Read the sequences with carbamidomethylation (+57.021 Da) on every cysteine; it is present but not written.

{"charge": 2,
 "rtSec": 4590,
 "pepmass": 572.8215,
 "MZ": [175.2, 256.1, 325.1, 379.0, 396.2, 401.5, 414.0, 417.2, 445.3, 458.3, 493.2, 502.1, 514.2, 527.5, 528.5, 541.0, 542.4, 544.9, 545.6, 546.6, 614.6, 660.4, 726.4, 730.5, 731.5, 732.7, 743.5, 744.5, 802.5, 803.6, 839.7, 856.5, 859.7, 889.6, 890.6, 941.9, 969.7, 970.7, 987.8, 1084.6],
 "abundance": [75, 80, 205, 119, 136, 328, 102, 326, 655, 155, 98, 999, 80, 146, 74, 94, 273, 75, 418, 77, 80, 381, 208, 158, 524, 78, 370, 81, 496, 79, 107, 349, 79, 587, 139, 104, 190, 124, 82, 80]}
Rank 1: AAEAATQTLLR
Estimated confidence: very strong
Modified residues: none; Precursor mass error: +3.2 ppm; Matched intensity: 38%; Protein: Maestro heat like repeat family member 2B (MROH2B, A0AAA9TTY4); Protein's organism: Bos taurus; Observed mass: 1143.628 Da; Stretches of unproven order: A1-A4, T6-L10
Assignments:
175.2: y1
325.1: b4-H2O
396.2: b5-H2O
401.5: y3 or y7^2
414.0: b5
502.1: y9^2 or y4
726.4: b8-H2O
731.5: y6
732.7: y6 13C
802.5: y7
803.6: y7 13C
839.7: b9-H2O

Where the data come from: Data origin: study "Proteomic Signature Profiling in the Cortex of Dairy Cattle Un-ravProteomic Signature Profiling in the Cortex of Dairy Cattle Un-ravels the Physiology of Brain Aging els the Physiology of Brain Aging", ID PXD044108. Material from Bos taurus was analysed. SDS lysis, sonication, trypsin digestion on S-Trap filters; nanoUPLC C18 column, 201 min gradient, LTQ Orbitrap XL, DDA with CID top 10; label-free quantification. Conditions of this sample: material: brain cortex; health: healthy; treatment: aged (16-24 years). Proteins were proteolysed with trypsin. The peptide ions were fragmented by CID. Low-resolution MS/MS; allow 0.5 m/z on fragment masses.